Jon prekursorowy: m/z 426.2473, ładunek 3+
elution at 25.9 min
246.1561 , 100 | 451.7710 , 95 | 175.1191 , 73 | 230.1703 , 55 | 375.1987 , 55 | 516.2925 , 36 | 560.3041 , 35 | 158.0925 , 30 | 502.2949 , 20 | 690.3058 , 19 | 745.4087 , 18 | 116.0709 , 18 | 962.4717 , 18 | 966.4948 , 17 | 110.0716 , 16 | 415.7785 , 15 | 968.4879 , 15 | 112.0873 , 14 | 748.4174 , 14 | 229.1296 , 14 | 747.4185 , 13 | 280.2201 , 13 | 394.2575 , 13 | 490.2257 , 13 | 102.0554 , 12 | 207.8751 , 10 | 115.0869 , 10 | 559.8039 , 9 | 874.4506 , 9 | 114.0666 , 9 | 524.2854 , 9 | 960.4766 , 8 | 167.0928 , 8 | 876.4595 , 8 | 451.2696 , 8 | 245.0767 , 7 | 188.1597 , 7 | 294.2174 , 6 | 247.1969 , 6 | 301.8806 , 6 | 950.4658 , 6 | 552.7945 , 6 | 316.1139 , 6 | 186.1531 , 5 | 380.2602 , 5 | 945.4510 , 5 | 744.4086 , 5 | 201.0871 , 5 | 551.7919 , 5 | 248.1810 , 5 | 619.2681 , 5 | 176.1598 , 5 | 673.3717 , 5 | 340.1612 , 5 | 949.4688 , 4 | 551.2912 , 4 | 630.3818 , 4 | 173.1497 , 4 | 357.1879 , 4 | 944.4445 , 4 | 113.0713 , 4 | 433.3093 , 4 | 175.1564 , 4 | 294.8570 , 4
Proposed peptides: {"[+229.1629]-K[+229.1629]AEDEAR": "confident"}
Mods: a TMT 6/10/11-plex tag on the N-terminus and a TMT 6/10/11-plex tag on K1
Calculated mass: 1275.7189 Da
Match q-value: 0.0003
Source protein: Troponin T, cardiac muscle (Tnnt2, P50752)
Species: Mus musculus
Stretches of unproven order: none
Peak labels:
ion	m/z
imm E	102.0554
imm R-NH3	112.0873
y1-NH3	158.0925
y1	175.1191
int AE	201.0871
y2-NH3	229.1296
whole tag	230.1703
int ED	245.0767
y2	246.1561
b1^2	294.2174
int AED	316.1139
y3-H2O	357.1879
y3	375.1987
b3^2	394.2575
b4^2	451.7710
y4	490.2257
b5^2	516.2925
y5	619.2681
y6	690.3058

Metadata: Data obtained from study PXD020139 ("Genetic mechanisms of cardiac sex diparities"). Sampled organism(s): Mus musculus. Digestion protease: trypsin. Instrument: Q Exactive HF (fragmentation by HCD).